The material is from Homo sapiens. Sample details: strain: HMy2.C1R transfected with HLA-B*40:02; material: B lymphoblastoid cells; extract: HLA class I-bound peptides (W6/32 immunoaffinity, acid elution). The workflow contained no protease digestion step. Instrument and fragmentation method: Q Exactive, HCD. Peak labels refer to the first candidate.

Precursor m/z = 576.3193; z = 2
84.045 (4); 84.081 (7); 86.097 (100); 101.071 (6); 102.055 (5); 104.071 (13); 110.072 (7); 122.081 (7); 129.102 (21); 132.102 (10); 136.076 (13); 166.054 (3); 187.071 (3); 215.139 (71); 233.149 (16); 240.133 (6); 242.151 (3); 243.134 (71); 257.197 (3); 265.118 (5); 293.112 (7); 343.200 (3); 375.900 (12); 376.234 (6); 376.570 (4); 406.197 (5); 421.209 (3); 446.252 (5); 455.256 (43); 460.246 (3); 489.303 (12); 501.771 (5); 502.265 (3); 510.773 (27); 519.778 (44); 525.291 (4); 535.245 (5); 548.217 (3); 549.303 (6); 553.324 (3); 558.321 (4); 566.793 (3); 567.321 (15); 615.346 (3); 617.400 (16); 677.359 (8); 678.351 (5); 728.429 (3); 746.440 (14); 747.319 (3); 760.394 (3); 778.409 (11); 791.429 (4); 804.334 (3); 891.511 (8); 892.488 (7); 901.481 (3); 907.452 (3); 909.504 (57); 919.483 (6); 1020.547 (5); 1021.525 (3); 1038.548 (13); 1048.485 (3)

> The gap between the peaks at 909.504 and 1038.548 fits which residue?
Difference 129.044, in line with glutamate (E) (residue mass 129.043).

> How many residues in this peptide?
Residue count: 9.

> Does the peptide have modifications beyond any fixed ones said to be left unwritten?
None.

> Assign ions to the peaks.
{"132.102": "y1", "233.149": "y2", "489.303": "y4", "617.400": "y5", "746.440": "y6", "909.504": "y7", "455.256": "y7(2+)", "1038.548": "y8", "519.778": "y8(2+)", "243.134": "b2", "406.197": "b3", "535.245": "b4", "791.429": "b6", "919.483": "b7", "460.246": "b7(2+)", "510.773": "b8(2+)", "343.200": "y3-18", "728.429": "y6-18", "446.252": "y7-18(2+)", "1021.525": "y8-17", "901.481": "b7-18", "501.771": "b8-18(2+)", "215.139": "a2", "257.197": "int. KK", "265.118": "int. EY-28", "293.112": "int. EY", "421.209": "int. YEK", "549.303": "int. YEKK", "84.045": "immonium E-18", "84.081": "immonium K-17", "86.097": "immonium L/I", "101.071": "immonium Q", "102.055": "immonium E", "136.076": "immonium Y"}

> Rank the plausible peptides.
1. IEYEKKQTL	0.99

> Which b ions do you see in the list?
b2, b3, b4, b6, b7 and b8.

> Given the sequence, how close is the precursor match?
The mass error is +0.6 ppm, as the calculated m/z is 576.3190.

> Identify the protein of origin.
BTB/POZ domain-containing protein 1 (BTBD1, Q9H0C5), residues 383 to 391.